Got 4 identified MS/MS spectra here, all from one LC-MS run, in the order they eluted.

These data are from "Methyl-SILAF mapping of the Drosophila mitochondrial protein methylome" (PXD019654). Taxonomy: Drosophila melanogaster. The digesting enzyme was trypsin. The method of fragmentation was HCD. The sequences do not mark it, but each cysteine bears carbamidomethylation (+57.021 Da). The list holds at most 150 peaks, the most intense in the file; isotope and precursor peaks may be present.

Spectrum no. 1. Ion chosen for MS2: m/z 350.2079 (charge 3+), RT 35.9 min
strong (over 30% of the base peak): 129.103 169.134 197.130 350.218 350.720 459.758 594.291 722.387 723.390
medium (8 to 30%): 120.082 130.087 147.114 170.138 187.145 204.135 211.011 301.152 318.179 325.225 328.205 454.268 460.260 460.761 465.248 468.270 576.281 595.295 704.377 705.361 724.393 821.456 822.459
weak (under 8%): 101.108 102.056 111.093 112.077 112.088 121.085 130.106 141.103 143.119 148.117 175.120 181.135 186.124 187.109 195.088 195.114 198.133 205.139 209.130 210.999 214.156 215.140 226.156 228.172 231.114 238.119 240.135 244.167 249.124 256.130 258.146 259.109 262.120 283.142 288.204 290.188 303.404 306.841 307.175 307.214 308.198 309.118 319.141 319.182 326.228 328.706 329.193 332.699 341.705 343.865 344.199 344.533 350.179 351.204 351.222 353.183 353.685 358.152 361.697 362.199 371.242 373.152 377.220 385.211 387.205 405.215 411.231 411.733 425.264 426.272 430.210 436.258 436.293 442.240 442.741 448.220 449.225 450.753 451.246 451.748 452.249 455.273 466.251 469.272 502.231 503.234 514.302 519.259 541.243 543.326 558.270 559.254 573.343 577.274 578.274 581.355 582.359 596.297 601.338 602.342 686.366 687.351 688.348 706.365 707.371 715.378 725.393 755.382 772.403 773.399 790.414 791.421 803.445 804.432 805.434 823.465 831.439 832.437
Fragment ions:
| m/z | ion |
|---|---|
| 147.114 | y1 |
| 204.135 | y2 |
| 318.179 | y3 |
| 465.248 | y4 |
| 594.291 | y5 |
| 722.387 | y6 |
| 361.697 | y6(2+) |
| 821.456 | y7 |
| 411.231 | y7(2+) |
| 459.758 | y8(2+) |
| 306.841 | y8(3+) |
| 226.156 | b2 |
| 325.225 | b3 |
| 450.753 | b8(2+) |
| 129.103 | y1-H2O |
| 130.087 | y1-NH3 |
| 186.124 | y2-H2O |
| 187.109 | y2-NH3 |
| 301.152 | y3-NH3 |
| 448.220 | y4-NH3 |
| 576.281 | y5-H2O |
| 704.377 | y6-H2O |
| 705.361 | y6-NH3 |
| 353.183 | y6-NH3(2+) |
| 803.445 | y7-H2O |
| 804.432 | y7-NH3 |
| 451.246 | y8-NH3(2+) |
| 209.130 | b2-NH3 |
| 307.214 | b3-H2O |
| 308.198 | b3-NH3 |
| 436.293 | b4-NH3 |
| 442.240 | b8-NH3(2+) |
| 101.108 | a1 |
| 343.865 | parent-NH3(3+) |
| 169.134 | int. PV-CO |
| 197.130 | int. PV |
| 228.172 | int. VK |
| 240.135 | int. KE-H2O |
| 258.146 | int. KE |
| 262.120 | int. FN |
| 319.141 | int. FNG |
| 387.205 | int. KEF-H2O |
| 405.215 | int. KEF |
| 454.268 | int. PVKE |
| 519.259 | int. KEFN |
| 601.338 | int. PVKEF |
| 715.378 | int. PVKEFN |
| 102.056 | E immonium |
| 120.082 | F immonium |
| 121.085 | F immonium M+1 |
| 130.106 | y1-H2O M+1 |
| 148.117 | y1 M+1 |
| 170.138 | int. PV-CO M+1 |
| 198.133 | int. PV M+1 |
| 205.139 | y2 M+1 |
| 307.175 | y8(3+) M+1 |
| 319.182 | y3 M+1 |
| 326.228 | b3 M+1 |
| 344.199 | parent-NH3(3+) M+1 |
| 344.533 | parent-NH3(3+) M+2 |
| 353.685 | y6-NH3(2+) M+1 |
| 362.199 | y6(2+) M+1 |
| 411.733 | y7(2+) M+1 |
| 442.741 | b8-NH3(2+) M+1 |
| 449.225 | y4-NH3 M+1 |
| 451.748 | y8-NH3(2+) M+1 |
| 452.249 | y8-NH3(2+) M+2 |
| 455.273 | int. PVKE M+1 |
| 460.260 | y8(2+) M+1 |
| 460.761 | y8(2+) M+2 |
| 466.251 | y4 M+1 |
| 595.295 | y5 M+1 |
| 596.297 | y5 M+2 |
| 602.342 | int. PVKEF M+1 |
| 706.365 | y6-NH3 M+1 |
| 707.371 | y6-NH3 M+2 |
| 723.390 | y6 M+1 |
| 724.393 | y6 M+2 |
| 725.393 | y6 M+3 |
| 805.434 | y7-NH3 M+1 |
| 822.459 | y7 M+1 |
| 823.465 | y7 M+2 |
Possible peptides:
#1 KPVKEFNGK via the M+2 peak	confident
Matched intensity: 72%
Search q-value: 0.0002
Residues whose order the peaks leave open: none

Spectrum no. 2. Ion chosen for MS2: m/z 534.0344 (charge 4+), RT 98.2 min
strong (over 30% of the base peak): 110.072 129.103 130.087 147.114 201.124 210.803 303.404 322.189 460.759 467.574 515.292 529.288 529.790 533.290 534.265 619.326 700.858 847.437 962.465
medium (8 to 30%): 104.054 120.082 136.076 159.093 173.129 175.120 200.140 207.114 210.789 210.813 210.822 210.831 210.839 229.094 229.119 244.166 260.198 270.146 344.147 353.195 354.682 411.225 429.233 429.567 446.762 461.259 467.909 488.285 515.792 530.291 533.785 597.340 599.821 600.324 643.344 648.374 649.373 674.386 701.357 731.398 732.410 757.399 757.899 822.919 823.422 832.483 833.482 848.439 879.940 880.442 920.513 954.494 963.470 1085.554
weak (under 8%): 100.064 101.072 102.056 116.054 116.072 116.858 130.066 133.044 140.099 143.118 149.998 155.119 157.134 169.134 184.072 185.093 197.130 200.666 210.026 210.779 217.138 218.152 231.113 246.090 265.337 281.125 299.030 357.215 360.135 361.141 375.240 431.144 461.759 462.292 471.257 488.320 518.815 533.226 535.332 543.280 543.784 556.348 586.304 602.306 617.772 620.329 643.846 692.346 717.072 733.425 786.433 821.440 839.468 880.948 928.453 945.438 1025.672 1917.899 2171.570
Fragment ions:
| m/z | ion |
|---|---|
| 147.114 | y1 |
| 260.198 | y2 |
| 488.285 | y4 |
| 619.326 | y5 |
| 732.410 | y6 |
| 847.437 | y7 |
| 962.465 | y8 |
| 354.682 | b5(2+) |
| 821.440 | b6 |
| 411.225 | b6(2+) |
| 920.513 | b7 |
| 460.759 | b7(2+) |
| 529.288 | b8(2+) |
| 353.195 | b8(3+) |
| 643.344 | b10(2+) |
| 429.233 | b10(3+) |
| 700.858 | b11(2+) |
| 467.574 | b11(3+) |
| 757.399 | b12(2+) |
| 822.919 | b13(2+) |
| 879.940 | b14(2+) |
| 129.103 | y1-H2O |
| 130.087 | y1-NH3 |
| 357.215 | y3-NH3 |
| 471.257 | y4-NH3 |
| 945.438 | y8-NH3 |
| 692.346 | b11-NH3(2+) |
| 928.453 | b15-NH3(2+) |
| 533.785 | parent(4+) |
| 201.124 | int. ID-CO |
| 229.094 | int. NN |
| 229.119 | int. ID |
| 246.090 | int. MN |
| 344.147 | int. IDD |
| 360.135 | int. MNN |
| 102.056 | E immonium |
| 104.054 | M immonium |
| 110.072 | H immonium |
| 429.567 | b10(3+) M+1 |
| 461.259 | b7(2+) M+1 |
| 461.759 | b7(2+) M+2 |
| 467.909 | b11(3+) M+1 |
| 529.790 | b8(2+) M+1 |
| 530.291 | b8(2+) M+2 |
| 620.329 | y5 M+1 |
| 643.846 | b10(2+) M+1 |
| 701.357 | b11(2+) M+1 |
| 757.899 | b12(2+) M+1 |
| 823.422 | b13(2+) M+1 |
| 848.439 | y7 M+1 |
| 880.442 | b14(2+) M+1 |
| 880.948 | b14(2+) M+2 |
| 963.470 | y8 M+1 |
Possible peptides:
#1 RRHEEIVHIDDLMNNIK via the M+1 peak	confident
Matched intensity: 53%
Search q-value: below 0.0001
From protein: Mitochondrial proton/calcium exchanger protein (Letm1, P91927)
Residues whose order the peaks leave open: R1-E5

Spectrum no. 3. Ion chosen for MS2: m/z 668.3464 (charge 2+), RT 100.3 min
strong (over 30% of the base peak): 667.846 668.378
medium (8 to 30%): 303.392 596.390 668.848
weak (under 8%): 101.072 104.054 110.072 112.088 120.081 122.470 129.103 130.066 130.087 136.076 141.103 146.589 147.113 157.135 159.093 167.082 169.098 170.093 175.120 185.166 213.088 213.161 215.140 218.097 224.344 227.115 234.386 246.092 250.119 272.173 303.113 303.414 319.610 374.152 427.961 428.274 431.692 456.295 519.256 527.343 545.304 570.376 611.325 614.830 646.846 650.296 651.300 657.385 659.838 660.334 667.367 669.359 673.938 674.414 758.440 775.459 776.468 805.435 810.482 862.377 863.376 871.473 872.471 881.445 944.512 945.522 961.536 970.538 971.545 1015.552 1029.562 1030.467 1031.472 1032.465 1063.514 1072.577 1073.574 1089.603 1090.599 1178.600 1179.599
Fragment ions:
| m/z | ion |
|---|---|
| 175.120 | y1 |
| 272.173 | y2 |
| 428.274 | y3 |
| 527.343 | y4 |
| 674.414 | y5 |
| 775.459 | y6 |
| 961.536 | y7 |
| 1089.603 | y9 |
| 545.304 | y9(2+) |
| 246.092 | b2 |
| 303.113 | b3 |
| 374.152 | b4 |
| 1063.514 | b9 |
| 657.385 | y5-NH3 |
| 758.440 | y6-NH3 |
| 944.512 | y7-NH3 |
| 1015.552 | y8-NH3 |
| 1072.577 | y9-NH3 |
| 218.097 | a2 |
| 667.846 | parent(2+) |
| 104.054 | M immonium |
| 112.088 | R-NH3 immonium |
| 120.081 | F immonium |
| 159.093 | W immonium |
| 776.468 | y6 M+1 |
| 945.522 | y7-NH3 M+1 |
| 1073.574 | y9-NH3 M+1 |
| 1090.599 | y9 M+1 |
Possible peptides:
#1 NMGAWTFVRPR via the M+1 peak	confident
Matched intensity: 29%
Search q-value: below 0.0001
From protein: Probable 2-oxoadipate dehydrogenase complex component E1 homolog (Oadh, Q9VA02)
Residues whose order the peaks leave open: N1-M2

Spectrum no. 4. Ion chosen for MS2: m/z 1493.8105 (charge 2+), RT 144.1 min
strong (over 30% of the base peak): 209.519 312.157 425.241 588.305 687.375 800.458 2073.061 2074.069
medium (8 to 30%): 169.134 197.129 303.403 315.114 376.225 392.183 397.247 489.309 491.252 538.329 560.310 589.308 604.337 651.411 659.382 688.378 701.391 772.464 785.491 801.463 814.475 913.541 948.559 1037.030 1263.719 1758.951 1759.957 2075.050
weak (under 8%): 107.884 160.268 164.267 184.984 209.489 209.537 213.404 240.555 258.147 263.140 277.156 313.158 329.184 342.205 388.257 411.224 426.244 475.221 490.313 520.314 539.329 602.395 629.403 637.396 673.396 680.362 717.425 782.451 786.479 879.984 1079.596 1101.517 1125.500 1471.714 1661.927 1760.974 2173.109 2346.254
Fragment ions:
| m/z | ion |
|---|---|
| 388.257 | y3 |
| 629.403 | y5 |
| 785.491 | y7 |
| 948.559 | y8 |
| 1079.596 | y9 |
| 1263.719 | y11 |
| 1758.951 | y16 |
| 879.984 | y16(2+) |
| 2073.061 | y19 |
| 1037.030 | y19(2+) |
| 538.329 | b5 |
| 651.411 | b6 |
| 814.475 | b7 |
| 913.541 | b8 |
| 258.147 | y2-NH3 |
| 520.314 | b5-H2O |
| 786.479 | a7 |
| 312.157 | int. PVD |
| 315.114 | int. PGC |
| 376.225 | int. IYV |
| 392.183 | int. DIY |
| 425.241 | int. IPVD |
| 491.252 | int. VDIY |
| 588.305 | int. PVDIY |
| 687.375 | int. PVDIYV |
| 313.158 | int. PVD M+1 |
| 426.244 | int. IPVD M+1 |
| 539.329 | b5 M+1 |
| 589.308 | int. PVDIY M+1 |
| 688.378 | int. PVDIYV M+1 |
| 1759.957 | y16 M+1 |
| 1760.974 | y16 M+2 |
| 2074.069 | y19 M+1 |
Possible peptides:
#1 IIPVDIYVPGCPPTAEALMYGVLQLQK via the M+1 peak	probable
Matched intensity: 58%
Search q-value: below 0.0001
From protein: Probable NADH dehydrogenase [ubiquinone] iron-sulfur protein 7, mitochondrial (ND-20, Q9VXK7)
Residues whose order the peaks leave open: I1-D5, P9-C11, P12-E16, A17-L18, G21-V22, L23-Q24, L25-K27